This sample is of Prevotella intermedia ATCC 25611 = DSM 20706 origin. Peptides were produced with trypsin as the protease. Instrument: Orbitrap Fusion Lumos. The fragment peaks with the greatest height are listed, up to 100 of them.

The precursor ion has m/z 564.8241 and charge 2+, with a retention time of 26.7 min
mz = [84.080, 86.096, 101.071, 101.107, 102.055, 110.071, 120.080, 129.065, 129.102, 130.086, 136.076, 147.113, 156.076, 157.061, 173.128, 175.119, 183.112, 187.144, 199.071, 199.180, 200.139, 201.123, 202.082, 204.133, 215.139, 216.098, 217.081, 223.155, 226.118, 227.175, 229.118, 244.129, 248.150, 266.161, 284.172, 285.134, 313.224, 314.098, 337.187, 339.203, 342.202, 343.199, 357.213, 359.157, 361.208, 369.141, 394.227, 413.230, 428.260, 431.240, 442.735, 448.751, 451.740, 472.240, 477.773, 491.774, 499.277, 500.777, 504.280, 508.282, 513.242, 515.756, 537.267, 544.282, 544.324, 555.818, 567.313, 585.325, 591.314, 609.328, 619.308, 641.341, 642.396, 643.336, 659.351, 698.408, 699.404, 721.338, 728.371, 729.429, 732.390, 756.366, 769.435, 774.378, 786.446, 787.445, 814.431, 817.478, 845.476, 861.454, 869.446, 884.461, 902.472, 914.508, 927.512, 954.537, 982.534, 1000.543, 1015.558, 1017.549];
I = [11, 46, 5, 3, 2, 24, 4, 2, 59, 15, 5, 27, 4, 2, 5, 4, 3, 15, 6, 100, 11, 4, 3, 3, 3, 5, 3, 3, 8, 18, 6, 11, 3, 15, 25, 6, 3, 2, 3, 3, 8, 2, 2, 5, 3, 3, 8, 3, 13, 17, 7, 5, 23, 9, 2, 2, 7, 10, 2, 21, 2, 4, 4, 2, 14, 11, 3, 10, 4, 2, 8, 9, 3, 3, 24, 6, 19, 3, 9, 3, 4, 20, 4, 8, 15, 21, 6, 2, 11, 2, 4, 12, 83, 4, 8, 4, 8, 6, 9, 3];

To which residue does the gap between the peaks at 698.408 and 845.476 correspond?
The peaks are 147.068 apart, matching phenylalanine (F) with residue mass 147.068.

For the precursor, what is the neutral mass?
Mass (neutral) 1127.634 Da, computed as (m/z − 1.00728) × 2.

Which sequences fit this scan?
LIDKDIFHK, 99%

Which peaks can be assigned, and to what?
* 147.11 = y1
* 284.17 = y2
* 431.24 = y3
* 544.32 = y4
* 659.35 = y5
* 787.45 = y6
* 394.23 = y6++
* 902.47 = y7
* 451.74 = y7++
* 1015.56 = y8
* 508.28 = y8++
* 227.18 = b2
* 342.20 = b3
* 585.33 = b5
* 698.41 = b6
* 845.48 = b7
* 982.53 = b8
* 491.77 = b8++
* 129.10 = y1-H2O
* 130.09 = y1-NH3
* 266.16 = y2-H2O
* 413.23 = y3-H2O
* 641.34 = y5-H2O
* 769.44 = y6-H2O
* 884.46 = y7-H2O
* 442.74 = y7-H2O++
* 499.28 = y8-H2O++
* 567.31 = b5-H2O
* 199.18 = a2
* 817.48 = a7
* 954.54 = a8
* 555.82 = prec-H2O++
* 201.12 = int. ID-CO
* 229.12 = int. ID
* 244.13 = int. DK
* 285.13 = int. FH
* 357.21 = int. IDK
* 359.16 = int. DKD
* 472.24 = int. IDKD
* 504.28 = int. KDIF
* 513.24 = int. DIFH
* 84.08 = immonium K-NH3
* 86.10 = immonium L/I
* 101.11 = immonium K
* 110.07 = immonium H
* 120.08 = immonium F
Likely interfering peptide: DTQGSTLPVGR (2+, m/z 565.79): y1 175.12, b2 217.08, y4 428.26, y6 642.40, y7 729.43, y8 786.45, y9 914.51